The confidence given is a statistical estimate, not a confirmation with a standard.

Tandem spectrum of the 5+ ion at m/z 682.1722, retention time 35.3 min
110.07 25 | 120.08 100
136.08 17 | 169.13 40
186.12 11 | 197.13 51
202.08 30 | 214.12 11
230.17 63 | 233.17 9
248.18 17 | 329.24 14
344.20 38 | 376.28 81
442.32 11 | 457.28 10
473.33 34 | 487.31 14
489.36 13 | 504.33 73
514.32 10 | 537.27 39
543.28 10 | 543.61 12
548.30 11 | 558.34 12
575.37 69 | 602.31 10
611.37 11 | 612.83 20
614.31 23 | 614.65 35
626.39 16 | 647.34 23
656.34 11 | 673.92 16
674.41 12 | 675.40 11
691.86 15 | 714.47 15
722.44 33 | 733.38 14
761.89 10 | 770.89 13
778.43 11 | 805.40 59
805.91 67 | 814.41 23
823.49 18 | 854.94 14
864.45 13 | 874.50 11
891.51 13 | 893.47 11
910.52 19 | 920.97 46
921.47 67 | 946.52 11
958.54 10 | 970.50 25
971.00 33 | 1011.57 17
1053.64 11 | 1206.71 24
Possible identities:
  [TMT6plex]-VIHGGQHHESATGSVNVPVFLTSTFAQK[TMT6plex] 0.99
Modifications: a TMT 6/10/11-plex tag on the N-terminus and a TMT 6/10/11-plex tag on K28; Molecular formula: C147[13C]8H242N40[15N]2O44; Calculated monoisotopic mass: 3405.8199 Da; Bond coverage: 18 of 27; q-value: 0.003
Fragment matches: immonium H 110.07; immonium F 120.08; int(VP-CO) 169.13; int(VN-CO) 186.12; int(VP) 197.13; int(VN) 214.12; intact tag 230.17; b1 329.24; int(PVF) 344.20; y1 376.28; b2 442.32; int(PVFL) 457.28; y2-NH3 487.31; y2 504.33; b14³⁺ 543.28; b14³⁺ iso1 543.61; b8²⁺ 548.30; y3 575.37; b9²⁺ 612.83; b16³⁺ 614.31; b16³⁺ iso1 614.65; b17³⁺ 647.34; b10²⁺ 656.34; b11²⁺ 691.86; y4 722.44; b12-H2O²⁺ 733.38; b13-H2O²⁺ 761.89; b13²⁺ 770.89; b14-H2O²⁺ 805.40; b14-H2O²⁺ iso1 805.91; b14²⁺ 814.41; y5 823.49; b15-H2O²⁺ 854.94; y6 910.52; b16²⁺ 920.97; b16²⁺ iso1 921.47; b7 958.54; b17²⁺ 970.50; b17²⁺ iso1 971.00; y7 1011.57

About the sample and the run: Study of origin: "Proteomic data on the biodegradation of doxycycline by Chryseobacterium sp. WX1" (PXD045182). Derived from Chryseobacterium sp. P567. Experimental condition: strain: WX1; material: cells; time: 24 h; medium: doxycycline degradation medium. The protease used was trypsin. Acquired on Orbitrap Exploris 480 with HCD.